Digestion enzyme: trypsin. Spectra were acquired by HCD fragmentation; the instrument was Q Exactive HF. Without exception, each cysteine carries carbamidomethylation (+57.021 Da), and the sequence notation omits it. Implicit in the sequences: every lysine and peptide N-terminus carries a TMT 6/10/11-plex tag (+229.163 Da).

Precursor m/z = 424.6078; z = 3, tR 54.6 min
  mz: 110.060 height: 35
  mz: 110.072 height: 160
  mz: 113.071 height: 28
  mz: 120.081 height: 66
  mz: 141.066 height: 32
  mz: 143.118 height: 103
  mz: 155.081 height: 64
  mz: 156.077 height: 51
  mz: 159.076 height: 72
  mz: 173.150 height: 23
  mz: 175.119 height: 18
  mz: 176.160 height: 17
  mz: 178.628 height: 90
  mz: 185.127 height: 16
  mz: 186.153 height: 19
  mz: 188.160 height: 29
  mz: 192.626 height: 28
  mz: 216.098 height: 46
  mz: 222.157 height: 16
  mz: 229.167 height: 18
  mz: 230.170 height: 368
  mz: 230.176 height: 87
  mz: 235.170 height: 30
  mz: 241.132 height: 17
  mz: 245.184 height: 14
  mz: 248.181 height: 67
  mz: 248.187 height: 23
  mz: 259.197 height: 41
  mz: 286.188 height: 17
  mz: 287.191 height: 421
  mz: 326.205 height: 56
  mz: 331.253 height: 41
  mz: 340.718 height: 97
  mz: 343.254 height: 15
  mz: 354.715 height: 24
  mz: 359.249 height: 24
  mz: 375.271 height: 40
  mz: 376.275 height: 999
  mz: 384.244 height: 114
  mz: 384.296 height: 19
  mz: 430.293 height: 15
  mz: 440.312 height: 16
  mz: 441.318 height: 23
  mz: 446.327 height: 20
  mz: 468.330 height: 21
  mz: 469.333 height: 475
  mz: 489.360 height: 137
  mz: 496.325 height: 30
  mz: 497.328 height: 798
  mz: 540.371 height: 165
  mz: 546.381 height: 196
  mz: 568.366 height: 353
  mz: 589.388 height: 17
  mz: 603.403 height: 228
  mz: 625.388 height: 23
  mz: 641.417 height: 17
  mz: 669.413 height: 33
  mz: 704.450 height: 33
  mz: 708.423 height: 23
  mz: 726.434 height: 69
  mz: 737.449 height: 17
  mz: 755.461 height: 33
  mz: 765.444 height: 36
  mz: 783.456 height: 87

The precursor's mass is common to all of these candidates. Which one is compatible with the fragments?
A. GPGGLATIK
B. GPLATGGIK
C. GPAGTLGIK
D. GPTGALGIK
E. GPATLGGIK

Candidate B: GPLATGGIK. Matching b and y ions: 6 for A, 13 for B, 8 for C, 8 for D and 10 for E.

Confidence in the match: almost certain, 99%
Assigned peaks: {"141.066": "internal-TG-18", "159.076": "internal-TG", "185.127": "internal-LA", "216.098": "internal-TGG", "230.170": "tag ion", "245.184": "y2^2", "259.197": "a1", "287.191": "b1", "359.249": "y1-17", "376.275": "y1", "384.244": "b2", "469.333": "a3", "489.360": "y2", "497.328": "b3", "540.371": "a4", "546.381": "y3", "568.366": "b4", "603.403": "y4", "641.417": "a5", "669.413": "b5", "704.450": "y5", "708.423": "b6-18", "726.434": "b6", "755.461": "a7", "765.444": "b7-18", "783.456": "b7"}